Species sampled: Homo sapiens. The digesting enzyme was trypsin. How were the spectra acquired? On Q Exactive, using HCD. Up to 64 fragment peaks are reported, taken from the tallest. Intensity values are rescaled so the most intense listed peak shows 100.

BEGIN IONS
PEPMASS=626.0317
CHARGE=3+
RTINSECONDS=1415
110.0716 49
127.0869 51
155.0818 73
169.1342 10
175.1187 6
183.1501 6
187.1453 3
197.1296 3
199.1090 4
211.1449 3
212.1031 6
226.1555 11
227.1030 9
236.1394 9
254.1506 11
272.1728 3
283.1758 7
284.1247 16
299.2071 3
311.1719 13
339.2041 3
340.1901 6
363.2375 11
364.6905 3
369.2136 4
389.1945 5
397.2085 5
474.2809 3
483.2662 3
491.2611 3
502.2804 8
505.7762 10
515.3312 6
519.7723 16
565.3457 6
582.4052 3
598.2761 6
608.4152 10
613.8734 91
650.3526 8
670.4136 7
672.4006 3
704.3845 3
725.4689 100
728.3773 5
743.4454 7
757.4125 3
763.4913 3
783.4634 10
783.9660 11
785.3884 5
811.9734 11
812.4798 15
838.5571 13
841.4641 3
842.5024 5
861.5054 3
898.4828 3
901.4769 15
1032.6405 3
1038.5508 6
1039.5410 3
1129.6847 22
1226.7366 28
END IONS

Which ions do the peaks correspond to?
110.07 = imm H, 127.09 = a2, 155.08 = b2, 169.13 = internal PV-CO, 175.12 = y1, 183.15 = internal LP-CO, 197.13 = internal PV, 199.11 = internal PE-CO, 211.14 = internal LP, 226.16 = a3, 227.10 = internal PE, 236.14 = b3-H2O, 254.15 = b3, 283.18 = a4, 284.12 = internal GPE, 311.17 = b4, 339.20 = internal PIQ, 340.19 = internal PEL, 363.24 = y6++, 389.19 = internal PPGH, 397.21 = internal GPEL, 502.28 = internal PPGHI, 515.33 = y4, 519.77 = b11++, 565.35 = y10++, 613.87 = y11++, 650.35 = b7, 670.41 = y12++, 725.47 = y6, 783.46 = y14++, 783.97 = y14++ isotope, 811.97 = y15++, 812.48 = y15++ isotope, 838.56 = y7, 861.51 = y16++, 901.48 = b10, 1032.64 = y9, 1129.68 = y10, 1226.74 = y11

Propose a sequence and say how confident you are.
GPVGPELPPGHIPIQVIR [very strong]

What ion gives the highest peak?
m/z 725.4689 is identified as y6, representing the last 6 residues (PIQVIR), charge 1+.

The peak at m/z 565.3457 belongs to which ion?
For m/z 565.3457, the assignment is y10++: the last 10 residues (PGHIPIQVIR), charge 2+.